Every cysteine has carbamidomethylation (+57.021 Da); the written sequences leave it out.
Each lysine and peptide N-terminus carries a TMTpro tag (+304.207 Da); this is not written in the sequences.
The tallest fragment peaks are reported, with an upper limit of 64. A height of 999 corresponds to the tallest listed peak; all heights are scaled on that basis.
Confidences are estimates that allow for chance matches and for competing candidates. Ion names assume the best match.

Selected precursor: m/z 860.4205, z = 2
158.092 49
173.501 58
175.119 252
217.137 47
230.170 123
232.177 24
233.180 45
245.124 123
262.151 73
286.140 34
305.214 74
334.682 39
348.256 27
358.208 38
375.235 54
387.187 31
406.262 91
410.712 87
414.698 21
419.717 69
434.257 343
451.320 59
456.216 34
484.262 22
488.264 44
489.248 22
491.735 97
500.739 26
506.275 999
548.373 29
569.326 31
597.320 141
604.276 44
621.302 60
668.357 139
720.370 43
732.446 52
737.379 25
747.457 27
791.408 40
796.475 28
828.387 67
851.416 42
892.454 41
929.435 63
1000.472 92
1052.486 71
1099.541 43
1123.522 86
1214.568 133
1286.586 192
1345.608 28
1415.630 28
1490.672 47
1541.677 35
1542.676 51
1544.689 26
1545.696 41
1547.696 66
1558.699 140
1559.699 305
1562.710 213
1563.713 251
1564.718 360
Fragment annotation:
- y1 +R, 175.119
- y2 +S, 262.151
- y3 +I, 375.235
- y4 +M, 506.275
- y5 +D, 621.302
- y6 +V, 720.370
- y7 +A, 791.408
- y8 +T, 892.454
- y9 +C, 1052.486
- y10 +A, 1123.522
- y11 +Y, 1286.586
- b1 +E, 434.257
- b2 +Y, 597.320
- b3 +A, 668.357
- b4 +C, 828.387
- b5 +T, 929.435
- b6 +A, 1000.472
- b7 +V, 1099.541
- b8 +D, 1214.568
- b9 +M, 1345.608
- y1-NH3, 158.092
- y2-NH3, 245.124
- y3-NH3, 358.208
- y4-H2O, 488.264
- y4-NH3, 489.248
- y5-NH3, 604.276
- a1, 406.262
- a2, 569.326
- p-H2O 2+, 851.416
- int AVD, 286.140
- int TAVD, 387.187
- tag ion, 305.214
Best candidate: EYACTAVDMISR
Probability: 0.99
Other possibilities: none close
Modified residues: only the fixed ones
Molecular formula: C66[13C]7H119N17[15N]2O24S2
Theoretical neutral mass: 1718.8292 Da
Intensity explained: 59%
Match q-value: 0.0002
Protein: Glycerol-3-phosphate dehydrogenase, mitochondrial (Gpd2, P35571)
Position in protein: 543-554
Observed mass: 1718.826 Da
Order taken from the database: none

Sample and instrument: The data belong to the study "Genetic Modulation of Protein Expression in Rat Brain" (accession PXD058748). The origin of the sample is Rattus norvegicus. Protease used: trypsin. The fragmentation method was HCD, and the measurements were made on Orbitrap Fusion.